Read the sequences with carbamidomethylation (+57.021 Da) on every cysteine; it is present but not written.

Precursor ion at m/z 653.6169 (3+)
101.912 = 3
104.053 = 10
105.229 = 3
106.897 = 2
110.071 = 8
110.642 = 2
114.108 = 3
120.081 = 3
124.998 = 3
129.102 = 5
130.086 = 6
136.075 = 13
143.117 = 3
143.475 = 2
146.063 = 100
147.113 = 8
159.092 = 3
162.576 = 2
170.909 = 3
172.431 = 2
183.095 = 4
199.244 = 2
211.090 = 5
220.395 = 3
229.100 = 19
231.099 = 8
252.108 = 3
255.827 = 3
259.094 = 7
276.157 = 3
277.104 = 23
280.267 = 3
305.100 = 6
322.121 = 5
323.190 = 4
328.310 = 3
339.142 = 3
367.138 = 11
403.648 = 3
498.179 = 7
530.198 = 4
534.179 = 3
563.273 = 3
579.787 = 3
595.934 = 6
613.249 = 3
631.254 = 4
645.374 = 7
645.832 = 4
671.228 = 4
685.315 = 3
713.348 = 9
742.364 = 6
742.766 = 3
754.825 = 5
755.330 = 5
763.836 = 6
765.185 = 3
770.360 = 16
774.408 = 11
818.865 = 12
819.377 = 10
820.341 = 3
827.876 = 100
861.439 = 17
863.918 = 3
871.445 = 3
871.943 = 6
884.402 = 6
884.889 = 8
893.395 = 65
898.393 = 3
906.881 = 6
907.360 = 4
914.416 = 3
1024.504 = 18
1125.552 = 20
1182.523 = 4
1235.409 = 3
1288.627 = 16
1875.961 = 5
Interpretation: [Carbamyl]-MMNGGHYTYSENRVEK
Probability correct: 99%
Molecular formula: C81H123N25O28S2 | Monoisotopic mass: 1957.8411 Da | Precursor error: -6.2 ppm | Explained intensity: 28% | Protein: Parkinson disease protein 7 (PARK7, Q99497) | Location: 133-148 | Species: Homo sapiens
Annotation: [(147.113, "y1 +K"), (276.157, "y2 +E"), (645.374, "y5 +NRV"), (323.190, "y5++"), (774.408, "y6 +E"), (861.439, "y7 +S"), (1024.504, "y8 +Y"), (1125.552, "y9 +T"), (563.273, "y9++"), (1288.627, "y10 +Y"), (713.348, "y11++ +H"), (770.360, "y13++ +GG"), (534.179, "b5"), (671.228, "b6 +H"), (906.881, "b15++"), (129.102, "y1-H2O"), (130.086, "y1-NH3"), (818.865, "y14-NH3++"), (884.402, "y15-NH3++"), (252.108, "internal GGH"), (104.053, "imm. M"), (110.071, "imm. H"), (136.075, "imm. Y")]

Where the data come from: Species of origin: Homo sapiens. Proteolysis: trypsin. Fragmentation | HCD.